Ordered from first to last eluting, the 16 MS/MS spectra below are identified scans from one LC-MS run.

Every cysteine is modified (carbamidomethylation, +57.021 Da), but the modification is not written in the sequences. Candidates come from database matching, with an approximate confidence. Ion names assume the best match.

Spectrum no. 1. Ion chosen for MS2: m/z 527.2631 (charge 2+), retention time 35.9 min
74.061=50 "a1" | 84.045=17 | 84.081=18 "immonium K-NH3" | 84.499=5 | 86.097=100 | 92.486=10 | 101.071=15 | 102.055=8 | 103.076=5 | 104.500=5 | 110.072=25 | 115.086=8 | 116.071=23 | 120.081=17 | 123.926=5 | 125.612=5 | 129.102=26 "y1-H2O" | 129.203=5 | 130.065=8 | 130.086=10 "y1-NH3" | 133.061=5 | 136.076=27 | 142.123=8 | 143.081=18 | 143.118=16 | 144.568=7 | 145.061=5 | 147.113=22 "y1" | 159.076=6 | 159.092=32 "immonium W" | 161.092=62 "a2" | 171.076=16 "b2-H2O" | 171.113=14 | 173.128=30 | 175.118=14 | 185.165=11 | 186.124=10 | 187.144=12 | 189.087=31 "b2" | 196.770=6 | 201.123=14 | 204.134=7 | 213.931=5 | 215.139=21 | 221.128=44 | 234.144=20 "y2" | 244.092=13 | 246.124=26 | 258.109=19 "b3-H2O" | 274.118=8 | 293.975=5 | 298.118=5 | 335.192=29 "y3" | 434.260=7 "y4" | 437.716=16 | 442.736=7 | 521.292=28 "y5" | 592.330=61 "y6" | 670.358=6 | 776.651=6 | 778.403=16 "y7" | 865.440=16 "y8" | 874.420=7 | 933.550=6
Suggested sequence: TSSWASVTSK - 99%
Modified residues: none | Error: -2.1 ppm | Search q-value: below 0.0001

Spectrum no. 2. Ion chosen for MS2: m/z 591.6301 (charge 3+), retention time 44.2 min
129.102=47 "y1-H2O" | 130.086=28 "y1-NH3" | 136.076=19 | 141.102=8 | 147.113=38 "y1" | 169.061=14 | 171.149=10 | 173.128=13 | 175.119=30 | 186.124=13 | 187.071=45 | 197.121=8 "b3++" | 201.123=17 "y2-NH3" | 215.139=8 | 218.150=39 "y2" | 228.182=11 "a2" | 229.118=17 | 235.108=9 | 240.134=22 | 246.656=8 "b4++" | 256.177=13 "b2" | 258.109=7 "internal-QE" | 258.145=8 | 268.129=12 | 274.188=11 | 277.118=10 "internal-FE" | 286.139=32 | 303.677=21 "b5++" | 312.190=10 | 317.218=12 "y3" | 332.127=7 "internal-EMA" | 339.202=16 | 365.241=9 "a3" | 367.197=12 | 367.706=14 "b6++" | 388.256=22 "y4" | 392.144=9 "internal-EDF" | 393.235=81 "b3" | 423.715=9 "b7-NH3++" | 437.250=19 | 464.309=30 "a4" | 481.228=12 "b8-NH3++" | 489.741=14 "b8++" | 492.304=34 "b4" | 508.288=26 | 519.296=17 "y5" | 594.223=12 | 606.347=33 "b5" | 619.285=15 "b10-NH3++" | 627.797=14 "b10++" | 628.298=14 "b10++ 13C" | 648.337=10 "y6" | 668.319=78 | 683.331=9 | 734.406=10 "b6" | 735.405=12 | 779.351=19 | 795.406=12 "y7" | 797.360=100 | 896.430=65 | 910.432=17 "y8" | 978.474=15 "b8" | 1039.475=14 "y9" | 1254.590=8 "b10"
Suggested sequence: RVHVNQEDFEMAVAK - 99%
Modified residues: none | Error: +0.5 ppm | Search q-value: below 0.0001

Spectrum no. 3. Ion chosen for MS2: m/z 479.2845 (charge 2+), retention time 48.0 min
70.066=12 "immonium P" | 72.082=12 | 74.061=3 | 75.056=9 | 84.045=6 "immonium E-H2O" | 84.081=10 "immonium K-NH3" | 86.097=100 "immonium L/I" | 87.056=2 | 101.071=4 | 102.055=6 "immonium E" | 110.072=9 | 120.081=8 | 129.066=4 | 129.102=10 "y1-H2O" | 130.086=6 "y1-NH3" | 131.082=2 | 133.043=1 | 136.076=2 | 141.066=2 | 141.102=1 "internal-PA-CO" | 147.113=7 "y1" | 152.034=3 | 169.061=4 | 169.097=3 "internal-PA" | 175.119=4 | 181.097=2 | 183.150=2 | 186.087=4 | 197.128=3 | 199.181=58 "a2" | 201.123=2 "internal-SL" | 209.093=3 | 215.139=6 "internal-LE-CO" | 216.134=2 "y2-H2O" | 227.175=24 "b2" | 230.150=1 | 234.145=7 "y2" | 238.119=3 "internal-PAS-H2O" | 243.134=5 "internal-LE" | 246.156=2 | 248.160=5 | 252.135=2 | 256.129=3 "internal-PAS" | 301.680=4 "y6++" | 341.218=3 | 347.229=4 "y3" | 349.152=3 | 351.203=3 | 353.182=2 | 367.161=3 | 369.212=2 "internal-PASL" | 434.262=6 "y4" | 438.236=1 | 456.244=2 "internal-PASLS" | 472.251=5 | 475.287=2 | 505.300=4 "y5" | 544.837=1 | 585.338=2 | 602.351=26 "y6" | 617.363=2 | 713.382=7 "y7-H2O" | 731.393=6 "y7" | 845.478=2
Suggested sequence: LLEPASLSK - 99%
Modified residues: none | Error: +0.2 ppm | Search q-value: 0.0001

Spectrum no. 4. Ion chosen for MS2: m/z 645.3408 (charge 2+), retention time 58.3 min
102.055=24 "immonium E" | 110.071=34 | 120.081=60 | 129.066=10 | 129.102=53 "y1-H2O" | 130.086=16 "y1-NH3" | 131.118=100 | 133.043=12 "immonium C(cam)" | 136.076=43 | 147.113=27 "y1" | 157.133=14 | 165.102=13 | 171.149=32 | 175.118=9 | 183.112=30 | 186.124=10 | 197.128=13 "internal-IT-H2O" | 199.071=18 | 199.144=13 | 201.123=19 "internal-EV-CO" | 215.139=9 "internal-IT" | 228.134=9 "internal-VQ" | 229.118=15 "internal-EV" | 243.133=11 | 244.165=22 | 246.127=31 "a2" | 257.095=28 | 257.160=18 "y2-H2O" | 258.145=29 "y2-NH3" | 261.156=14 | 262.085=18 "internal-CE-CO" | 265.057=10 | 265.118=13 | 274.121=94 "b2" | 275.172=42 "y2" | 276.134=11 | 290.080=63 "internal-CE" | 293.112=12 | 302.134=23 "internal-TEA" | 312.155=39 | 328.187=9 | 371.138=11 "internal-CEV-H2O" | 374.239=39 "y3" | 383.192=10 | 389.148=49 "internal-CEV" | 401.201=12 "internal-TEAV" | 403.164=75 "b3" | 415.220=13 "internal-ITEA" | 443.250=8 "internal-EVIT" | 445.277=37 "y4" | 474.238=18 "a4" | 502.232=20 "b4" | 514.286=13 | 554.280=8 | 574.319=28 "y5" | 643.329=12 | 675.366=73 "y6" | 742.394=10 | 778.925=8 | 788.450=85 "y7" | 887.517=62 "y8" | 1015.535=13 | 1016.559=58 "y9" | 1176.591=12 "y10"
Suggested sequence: ICEVITEAVQK - 99%
Modified residues: only the fixed ones | Error: -2.0 ppm | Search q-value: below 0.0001

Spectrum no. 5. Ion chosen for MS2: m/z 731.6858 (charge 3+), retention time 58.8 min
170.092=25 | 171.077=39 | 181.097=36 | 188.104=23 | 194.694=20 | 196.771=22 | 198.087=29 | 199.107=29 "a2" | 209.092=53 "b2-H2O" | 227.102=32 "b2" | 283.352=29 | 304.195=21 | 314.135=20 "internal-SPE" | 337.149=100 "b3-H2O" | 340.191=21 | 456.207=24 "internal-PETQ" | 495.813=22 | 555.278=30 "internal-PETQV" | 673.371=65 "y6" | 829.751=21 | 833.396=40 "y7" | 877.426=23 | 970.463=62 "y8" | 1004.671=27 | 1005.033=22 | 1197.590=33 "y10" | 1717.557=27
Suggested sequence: EPQSPETQVNIHCPCGLVK - 90%
Modified residues: only the fixed ones | Error: +0.1 ppm | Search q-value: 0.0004

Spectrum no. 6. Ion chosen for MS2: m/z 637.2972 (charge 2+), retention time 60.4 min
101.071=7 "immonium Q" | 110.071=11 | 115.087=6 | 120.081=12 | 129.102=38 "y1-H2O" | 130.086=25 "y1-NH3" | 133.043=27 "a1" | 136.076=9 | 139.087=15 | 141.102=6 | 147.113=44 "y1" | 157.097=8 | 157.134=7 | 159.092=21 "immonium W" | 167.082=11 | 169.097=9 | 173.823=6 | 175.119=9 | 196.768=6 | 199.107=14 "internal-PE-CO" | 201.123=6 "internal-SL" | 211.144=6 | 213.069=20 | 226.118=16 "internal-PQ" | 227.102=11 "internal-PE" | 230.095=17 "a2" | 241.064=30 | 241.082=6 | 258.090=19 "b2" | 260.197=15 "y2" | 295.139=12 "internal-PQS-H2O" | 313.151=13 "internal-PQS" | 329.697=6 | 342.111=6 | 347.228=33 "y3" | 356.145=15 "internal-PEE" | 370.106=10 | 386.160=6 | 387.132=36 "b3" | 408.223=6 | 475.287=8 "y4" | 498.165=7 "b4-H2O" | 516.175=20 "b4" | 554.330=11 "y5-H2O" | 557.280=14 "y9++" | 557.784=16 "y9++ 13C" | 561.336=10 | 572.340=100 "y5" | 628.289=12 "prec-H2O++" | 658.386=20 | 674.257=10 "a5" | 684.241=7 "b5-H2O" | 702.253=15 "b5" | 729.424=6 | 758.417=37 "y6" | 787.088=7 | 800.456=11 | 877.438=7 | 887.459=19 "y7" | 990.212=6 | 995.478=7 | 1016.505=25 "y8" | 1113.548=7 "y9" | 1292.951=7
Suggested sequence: CPEEWPQSLK - 99%
Modified residues: only the fixed ones | Error: -0.8 ppm | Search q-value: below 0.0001
Probable second peptide in the scan: ALSTSHVDTTVAAPSSVLR (3+, m/z 638.01): y1 175.119, y5 561.336, y6 658.386, y7 729.424, y8 800.456

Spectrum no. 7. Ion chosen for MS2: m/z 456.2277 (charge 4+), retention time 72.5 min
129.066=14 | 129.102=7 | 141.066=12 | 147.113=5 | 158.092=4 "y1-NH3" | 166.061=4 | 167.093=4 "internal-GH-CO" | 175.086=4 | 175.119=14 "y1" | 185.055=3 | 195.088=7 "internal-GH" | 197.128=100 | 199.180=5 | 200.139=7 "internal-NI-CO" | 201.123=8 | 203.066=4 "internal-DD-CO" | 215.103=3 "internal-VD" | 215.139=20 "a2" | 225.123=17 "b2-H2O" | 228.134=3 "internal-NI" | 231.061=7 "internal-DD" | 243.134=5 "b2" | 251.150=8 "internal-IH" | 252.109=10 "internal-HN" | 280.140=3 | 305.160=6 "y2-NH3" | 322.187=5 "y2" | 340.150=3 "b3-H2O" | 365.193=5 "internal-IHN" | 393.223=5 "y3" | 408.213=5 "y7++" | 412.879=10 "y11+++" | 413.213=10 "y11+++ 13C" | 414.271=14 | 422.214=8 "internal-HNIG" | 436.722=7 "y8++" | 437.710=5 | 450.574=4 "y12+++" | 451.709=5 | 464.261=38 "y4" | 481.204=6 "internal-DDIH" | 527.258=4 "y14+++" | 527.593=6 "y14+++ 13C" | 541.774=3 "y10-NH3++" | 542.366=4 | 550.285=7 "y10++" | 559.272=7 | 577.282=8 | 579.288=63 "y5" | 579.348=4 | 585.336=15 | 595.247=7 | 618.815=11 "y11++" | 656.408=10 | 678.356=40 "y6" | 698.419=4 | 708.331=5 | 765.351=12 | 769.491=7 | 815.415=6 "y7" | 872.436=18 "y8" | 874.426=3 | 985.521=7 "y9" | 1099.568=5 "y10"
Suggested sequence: ELDDIHNIGHVDAAFR - 99%
Modified residues: none | Error: +0.6 ppm | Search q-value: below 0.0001
Probable second peptide in the scan: QLELLLNKPGLK (3+, m/z 455.95): y1 147.113, y4 414.271, y5 542.366, y6 656.408, y7 769.491

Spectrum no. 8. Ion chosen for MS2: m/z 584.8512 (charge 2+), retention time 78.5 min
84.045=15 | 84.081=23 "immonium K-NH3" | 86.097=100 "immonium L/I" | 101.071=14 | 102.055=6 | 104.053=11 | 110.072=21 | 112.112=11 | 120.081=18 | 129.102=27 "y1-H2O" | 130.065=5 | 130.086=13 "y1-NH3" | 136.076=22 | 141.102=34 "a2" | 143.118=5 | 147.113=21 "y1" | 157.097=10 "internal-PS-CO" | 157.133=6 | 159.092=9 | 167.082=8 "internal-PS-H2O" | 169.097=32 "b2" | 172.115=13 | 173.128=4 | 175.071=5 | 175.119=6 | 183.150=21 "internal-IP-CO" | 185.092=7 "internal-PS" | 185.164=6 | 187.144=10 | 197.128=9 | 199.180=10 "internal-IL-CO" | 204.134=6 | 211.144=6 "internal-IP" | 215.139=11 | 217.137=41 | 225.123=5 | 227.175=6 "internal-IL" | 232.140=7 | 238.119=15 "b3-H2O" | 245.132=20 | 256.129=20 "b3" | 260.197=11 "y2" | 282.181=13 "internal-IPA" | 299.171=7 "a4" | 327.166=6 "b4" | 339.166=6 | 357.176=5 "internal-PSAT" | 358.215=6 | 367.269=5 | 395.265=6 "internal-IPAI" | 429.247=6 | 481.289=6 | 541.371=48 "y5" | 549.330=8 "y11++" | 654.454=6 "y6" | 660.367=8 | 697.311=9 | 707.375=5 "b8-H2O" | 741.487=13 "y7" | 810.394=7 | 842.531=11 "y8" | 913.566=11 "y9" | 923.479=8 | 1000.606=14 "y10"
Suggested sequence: APSATSIPAILK - 99%
Modified residues: none | Error: +1.3 ppm | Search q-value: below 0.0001
Probable second peptide in the scan: MLLLSQDYGK (2+, m/z 584.31): y2 204.134, b2 245.132, b3 358.215, y6 697.311, y7 810.394, y8 923.479

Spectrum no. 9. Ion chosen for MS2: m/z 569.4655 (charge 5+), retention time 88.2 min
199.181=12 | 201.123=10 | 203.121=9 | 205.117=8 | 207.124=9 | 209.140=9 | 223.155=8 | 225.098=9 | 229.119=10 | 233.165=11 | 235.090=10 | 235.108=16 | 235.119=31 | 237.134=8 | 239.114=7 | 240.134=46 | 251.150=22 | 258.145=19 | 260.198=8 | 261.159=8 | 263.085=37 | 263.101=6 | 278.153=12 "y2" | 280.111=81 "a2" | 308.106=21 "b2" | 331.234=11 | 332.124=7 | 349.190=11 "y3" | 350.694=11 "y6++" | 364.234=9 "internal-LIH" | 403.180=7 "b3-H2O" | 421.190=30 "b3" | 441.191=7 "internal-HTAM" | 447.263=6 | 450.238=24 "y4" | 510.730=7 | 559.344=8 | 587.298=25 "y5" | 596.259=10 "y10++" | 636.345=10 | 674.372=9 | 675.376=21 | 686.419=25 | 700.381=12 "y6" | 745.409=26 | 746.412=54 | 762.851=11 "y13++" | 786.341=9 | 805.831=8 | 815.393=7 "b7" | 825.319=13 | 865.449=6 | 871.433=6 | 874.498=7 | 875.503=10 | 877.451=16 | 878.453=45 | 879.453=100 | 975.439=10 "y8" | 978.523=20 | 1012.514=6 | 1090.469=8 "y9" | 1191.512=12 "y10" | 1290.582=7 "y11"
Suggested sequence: CFLIHSGVEEFPHVTDCDLHTAMK - 99%
Modified residues: only the fixed ones | Error: +1.2 ppm | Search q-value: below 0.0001

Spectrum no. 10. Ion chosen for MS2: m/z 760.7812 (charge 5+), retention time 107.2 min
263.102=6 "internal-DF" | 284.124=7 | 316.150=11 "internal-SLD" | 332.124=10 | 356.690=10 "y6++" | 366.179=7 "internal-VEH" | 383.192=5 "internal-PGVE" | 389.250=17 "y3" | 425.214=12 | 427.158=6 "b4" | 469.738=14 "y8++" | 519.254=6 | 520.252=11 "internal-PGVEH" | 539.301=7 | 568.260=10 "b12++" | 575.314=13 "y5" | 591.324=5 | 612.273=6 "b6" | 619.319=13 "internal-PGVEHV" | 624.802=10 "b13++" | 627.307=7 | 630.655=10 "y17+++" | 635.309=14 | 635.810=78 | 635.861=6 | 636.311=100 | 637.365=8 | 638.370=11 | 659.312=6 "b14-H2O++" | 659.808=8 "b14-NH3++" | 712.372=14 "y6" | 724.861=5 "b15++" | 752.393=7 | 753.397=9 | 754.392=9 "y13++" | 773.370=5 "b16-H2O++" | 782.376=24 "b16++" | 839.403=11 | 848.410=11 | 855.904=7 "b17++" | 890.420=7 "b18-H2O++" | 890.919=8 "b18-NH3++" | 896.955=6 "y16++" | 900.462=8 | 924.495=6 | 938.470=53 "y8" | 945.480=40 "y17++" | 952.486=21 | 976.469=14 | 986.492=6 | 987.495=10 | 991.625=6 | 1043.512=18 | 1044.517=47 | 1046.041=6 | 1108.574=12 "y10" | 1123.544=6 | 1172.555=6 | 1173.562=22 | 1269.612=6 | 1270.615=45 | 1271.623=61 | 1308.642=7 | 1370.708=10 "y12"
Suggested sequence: SHSDGKPNGPSAISLDFSLPGVEHVYGIPEHADTLR - 90%
Modified residues: none | Error: +2.5 ppm | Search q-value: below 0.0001

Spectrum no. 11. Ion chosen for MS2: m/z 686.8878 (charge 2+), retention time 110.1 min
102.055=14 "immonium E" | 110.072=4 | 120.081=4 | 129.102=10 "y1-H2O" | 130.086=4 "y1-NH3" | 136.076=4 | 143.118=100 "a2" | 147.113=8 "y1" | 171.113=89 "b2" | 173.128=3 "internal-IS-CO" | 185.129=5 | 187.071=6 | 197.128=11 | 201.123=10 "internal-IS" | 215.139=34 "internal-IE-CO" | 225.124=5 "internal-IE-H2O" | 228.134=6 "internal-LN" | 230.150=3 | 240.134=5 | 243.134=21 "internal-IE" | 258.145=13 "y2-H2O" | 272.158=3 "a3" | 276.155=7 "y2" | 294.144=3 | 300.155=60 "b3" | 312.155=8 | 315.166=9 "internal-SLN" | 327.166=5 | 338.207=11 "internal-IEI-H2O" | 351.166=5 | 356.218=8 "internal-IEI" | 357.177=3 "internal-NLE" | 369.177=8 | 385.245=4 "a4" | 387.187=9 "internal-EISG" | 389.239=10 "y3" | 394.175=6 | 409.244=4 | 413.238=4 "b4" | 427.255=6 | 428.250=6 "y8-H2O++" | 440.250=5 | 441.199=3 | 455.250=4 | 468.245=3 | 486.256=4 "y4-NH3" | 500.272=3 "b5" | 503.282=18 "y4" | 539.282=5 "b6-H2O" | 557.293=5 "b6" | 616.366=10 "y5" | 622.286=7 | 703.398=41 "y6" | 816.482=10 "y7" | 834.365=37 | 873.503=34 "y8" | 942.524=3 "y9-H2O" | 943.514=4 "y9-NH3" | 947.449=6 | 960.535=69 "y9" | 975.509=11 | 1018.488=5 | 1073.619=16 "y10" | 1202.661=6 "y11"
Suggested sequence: GIEISGISLNLEK - 99%
Modified residues: none | Error: +0.1 ppm | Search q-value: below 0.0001

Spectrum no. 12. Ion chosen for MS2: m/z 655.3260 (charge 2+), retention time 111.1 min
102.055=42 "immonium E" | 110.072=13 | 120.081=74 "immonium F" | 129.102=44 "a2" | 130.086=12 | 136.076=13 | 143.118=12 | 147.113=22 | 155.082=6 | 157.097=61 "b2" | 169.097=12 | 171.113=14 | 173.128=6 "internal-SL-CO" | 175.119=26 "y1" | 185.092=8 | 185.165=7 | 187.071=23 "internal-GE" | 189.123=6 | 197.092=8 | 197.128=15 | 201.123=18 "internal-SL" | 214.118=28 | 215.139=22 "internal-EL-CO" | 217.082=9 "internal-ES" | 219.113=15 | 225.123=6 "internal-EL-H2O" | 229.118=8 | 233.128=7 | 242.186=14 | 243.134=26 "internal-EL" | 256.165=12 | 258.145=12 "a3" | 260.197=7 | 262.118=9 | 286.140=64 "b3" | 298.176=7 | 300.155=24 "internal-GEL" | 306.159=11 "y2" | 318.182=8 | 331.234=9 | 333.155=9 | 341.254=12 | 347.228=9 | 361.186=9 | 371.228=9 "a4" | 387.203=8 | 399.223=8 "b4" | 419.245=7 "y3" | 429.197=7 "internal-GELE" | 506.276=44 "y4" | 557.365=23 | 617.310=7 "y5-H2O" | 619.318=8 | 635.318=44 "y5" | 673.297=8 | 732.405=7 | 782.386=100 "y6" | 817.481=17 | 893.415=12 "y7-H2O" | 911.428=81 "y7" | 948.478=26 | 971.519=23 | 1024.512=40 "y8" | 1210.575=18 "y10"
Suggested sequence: VGELEFESLMR - 99%
Modified residues: none | Error: -0.7 ppm | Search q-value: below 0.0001

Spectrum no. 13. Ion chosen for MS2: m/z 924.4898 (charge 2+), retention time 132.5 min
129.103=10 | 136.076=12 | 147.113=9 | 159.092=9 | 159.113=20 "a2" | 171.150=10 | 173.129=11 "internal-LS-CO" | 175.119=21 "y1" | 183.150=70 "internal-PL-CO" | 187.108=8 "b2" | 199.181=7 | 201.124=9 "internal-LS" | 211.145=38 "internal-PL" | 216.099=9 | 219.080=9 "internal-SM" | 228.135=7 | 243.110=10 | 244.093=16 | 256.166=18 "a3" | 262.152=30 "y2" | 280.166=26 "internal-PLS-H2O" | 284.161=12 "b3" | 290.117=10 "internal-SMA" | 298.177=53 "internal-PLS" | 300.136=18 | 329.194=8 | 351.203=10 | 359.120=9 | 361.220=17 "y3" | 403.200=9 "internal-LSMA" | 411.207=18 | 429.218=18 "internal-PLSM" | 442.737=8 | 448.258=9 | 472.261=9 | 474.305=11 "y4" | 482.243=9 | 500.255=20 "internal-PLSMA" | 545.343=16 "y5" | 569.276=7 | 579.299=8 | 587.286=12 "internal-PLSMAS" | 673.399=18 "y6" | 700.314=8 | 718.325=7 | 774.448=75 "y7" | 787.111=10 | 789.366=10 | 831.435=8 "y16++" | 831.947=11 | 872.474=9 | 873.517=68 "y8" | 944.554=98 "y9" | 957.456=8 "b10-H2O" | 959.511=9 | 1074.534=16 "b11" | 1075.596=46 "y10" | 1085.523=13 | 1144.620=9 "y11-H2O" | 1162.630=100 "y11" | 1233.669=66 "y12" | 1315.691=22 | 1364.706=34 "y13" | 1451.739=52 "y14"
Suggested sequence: SVPLSMASMAVTQALVSR - 99%
Modified residues: none | Error: +0.3 ppm | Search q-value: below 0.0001

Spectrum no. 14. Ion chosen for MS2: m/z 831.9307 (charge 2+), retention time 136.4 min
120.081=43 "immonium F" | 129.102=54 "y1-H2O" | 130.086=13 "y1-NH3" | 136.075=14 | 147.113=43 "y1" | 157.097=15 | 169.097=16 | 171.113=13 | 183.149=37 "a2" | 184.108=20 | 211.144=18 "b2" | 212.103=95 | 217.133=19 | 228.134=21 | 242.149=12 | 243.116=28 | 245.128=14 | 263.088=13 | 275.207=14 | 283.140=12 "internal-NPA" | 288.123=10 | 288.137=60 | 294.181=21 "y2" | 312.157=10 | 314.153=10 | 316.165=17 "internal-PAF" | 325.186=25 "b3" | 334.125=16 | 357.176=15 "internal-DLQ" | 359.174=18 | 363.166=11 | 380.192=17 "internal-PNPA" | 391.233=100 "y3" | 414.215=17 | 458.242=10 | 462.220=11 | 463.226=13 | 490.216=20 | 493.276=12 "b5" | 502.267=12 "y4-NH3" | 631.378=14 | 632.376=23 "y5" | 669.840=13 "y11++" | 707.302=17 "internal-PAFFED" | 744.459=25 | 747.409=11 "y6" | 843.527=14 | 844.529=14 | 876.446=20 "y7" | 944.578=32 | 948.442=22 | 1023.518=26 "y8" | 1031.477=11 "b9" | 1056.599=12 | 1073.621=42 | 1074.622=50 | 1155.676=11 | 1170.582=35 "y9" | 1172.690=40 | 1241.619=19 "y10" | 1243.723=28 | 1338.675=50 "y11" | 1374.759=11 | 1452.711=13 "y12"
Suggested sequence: IPNPAFFEDLQPFK - 99%
Modified residues: none | Error: +0.9 ppm | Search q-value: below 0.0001
Probable second peptide in the scan: GVMMAVETVINELKK (2+, m/z 831.45): b2 157.097, y2 275.207, b3 288.137, b5 490.216, y5 631.378, y6 744.459, y7 843.527, y8 944.578, y9 1073.621, y10 1172.690, y11 1243.723, y12 1374.759

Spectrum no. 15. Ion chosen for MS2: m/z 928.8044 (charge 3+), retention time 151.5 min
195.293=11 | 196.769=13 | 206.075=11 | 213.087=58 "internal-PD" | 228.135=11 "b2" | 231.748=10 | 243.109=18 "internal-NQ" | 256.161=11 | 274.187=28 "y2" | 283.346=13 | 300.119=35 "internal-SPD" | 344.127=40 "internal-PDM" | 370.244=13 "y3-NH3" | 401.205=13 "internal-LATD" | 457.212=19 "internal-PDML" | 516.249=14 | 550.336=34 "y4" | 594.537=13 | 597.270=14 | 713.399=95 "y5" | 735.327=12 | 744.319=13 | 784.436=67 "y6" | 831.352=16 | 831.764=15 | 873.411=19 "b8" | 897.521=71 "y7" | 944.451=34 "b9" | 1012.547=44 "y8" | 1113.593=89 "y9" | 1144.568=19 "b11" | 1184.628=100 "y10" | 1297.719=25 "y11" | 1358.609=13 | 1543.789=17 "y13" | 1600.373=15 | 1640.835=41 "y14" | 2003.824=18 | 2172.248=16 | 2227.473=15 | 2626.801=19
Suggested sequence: INQSVMEAALSPDMLATDLAYYLVR - 99%
Modified residues: none | Error: +1.4 ppm | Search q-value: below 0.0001

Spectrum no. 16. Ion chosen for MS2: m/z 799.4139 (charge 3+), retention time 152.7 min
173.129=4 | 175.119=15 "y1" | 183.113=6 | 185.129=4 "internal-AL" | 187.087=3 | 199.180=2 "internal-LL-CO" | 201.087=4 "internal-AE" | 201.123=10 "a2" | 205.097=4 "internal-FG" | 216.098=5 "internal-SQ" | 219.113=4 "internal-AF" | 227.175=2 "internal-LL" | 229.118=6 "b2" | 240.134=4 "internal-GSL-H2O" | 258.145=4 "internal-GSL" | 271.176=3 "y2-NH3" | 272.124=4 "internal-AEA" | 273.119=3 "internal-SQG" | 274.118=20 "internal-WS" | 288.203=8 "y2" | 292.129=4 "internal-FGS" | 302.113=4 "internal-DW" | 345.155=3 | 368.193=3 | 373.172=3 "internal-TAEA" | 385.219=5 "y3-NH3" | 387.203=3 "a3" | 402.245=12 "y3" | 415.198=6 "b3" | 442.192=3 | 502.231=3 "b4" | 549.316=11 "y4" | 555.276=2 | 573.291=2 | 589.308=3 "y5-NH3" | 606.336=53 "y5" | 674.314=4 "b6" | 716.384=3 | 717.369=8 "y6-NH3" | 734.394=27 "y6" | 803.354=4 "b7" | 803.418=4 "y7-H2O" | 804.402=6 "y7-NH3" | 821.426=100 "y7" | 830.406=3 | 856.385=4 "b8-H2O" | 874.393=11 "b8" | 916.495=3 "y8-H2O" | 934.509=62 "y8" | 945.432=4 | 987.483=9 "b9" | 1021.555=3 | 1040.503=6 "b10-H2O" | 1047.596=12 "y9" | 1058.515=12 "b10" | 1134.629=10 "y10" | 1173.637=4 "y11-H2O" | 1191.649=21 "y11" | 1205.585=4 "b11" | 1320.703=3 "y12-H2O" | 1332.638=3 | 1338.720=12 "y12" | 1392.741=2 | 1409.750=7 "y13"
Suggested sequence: LDWSTAEALAFGSLLSQGFNIR - 99%
Modified residues: none | Error: +1.1 ppm | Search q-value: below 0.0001

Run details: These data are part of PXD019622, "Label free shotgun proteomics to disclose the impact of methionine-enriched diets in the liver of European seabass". The sample analysed here came from Dicentrarchus labrax. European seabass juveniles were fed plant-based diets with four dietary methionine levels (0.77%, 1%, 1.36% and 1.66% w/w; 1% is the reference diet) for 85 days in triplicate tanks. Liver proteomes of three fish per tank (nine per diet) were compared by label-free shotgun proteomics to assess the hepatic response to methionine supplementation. enzyme=trypsin. The instrument in this experiment was Q Exactive.